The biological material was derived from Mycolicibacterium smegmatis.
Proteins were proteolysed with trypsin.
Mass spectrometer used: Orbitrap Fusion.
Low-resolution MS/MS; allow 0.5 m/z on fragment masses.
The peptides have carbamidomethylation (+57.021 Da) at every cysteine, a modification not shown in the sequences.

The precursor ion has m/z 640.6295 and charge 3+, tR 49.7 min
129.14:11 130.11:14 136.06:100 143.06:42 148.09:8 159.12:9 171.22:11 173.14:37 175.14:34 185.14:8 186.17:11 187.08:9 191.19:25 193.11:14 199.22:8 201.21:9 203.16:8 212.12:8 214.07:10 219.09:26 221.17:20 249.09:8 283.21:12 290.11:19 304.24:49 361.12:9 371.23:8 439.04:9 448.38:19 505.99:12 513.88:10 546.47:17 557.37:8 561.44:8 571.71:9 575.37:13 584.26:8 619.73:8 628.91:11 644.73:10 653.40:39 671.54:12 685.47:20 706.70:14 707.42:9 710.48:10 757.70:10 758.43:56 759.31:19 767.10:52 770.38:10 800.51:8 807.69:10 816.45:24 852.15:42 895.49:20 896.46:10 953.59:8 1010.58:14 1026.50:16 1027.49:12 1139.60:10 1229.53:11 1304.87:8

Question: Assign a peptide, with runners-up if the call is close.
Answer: YGEGTAMAIMHPDNSVAR (confidence 0.99)

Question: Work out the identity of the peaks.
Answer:
- Imm-Y, 136.06
- y3^2, 173.14
- y1, 175.14
- a2, 193.11
- b2-H2O, 203.16
- b2, 221.17
- y9^2, 513.88
- y5, 546.47
- y12^2, 671.54
- y14^2, 757.70
- y7, 758.43
- y7 13C, 759.31
- y8, 895.49
- y8 13C, 896.46
- y9, 1026.50
- y9 13C, 1027.49
- y10, 1139.60

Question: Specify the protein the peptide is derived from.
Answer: PapA3 (papA3, Q2M5K5), residues 493 to 510 (shared; other genes: 1).

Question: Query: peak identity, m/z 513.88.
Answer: Peak at m/z 513.88, assigned y9^2: the last 9 residues (MHPDNSVAR), charge 2+.

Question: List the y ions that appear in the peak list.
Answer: y1, y3, y5, y7, y8, y9, y10, y12 and y14.